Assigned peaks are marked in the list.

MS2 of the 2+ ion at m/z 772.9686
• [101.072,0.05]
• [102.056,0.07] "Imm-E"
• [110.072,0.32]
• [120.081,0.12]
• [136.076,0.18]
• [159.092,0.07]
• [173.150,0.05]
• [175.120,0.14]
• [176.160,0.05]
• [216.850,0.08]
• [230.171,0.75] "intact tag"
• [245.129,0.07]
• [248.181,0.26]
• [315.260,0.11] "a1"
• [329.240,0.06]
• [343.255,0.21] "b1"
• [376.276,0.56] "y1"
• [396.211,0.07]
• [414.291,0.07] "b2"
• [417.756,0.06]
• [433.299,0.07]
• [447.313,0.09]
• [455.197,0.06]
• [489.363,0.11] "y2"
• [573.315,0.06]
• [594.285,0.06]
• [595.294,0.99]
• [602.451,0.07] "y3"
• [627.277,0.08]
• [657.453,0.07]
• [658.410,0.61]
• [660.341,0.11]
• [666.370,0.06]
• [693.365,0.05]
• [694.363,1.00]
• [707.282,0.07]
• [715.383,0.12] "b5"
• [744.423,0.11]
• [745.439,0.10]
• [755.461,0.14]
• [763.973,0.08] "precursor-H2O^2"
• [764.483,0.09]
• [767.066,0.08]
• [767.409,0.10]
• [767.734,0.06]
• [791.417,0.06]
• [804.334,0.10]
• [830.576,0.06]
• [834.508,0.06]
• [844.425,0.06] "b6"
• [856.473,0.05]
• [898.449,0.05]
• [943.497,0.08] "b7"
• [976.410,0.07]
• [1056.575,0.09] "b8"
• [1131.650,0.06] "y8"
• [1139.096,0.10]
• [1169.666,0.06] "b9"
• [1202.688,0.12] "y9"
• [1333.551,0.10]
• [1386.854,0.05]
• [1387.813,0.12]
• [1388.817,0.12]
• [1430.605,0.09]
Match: (+229.16)-IAGEDEVLLK(+229.16) [near certain]
Error: -0.0 ppm
Intensity explained: 28%
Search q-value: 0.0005
Protein match: ATP-binding cassette sub-family C member 3 (Abcc3, O88563)
Location: 279-288
Organism: Rattus norvegicus
Order not shown by the fragments: G3-D5

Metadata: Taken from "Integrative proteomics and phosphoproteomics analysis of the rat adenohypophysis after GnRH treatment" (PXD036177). The sample under study is from Rattus norvegicus. Recorded for this sample: material: adenohypophysis; multiplexed conditions: negative control and GnRH (gonadorelin) treated. Proteolytic enzyme: trypsin. Fragmentation: HCD; instrument: Q Exactive HF.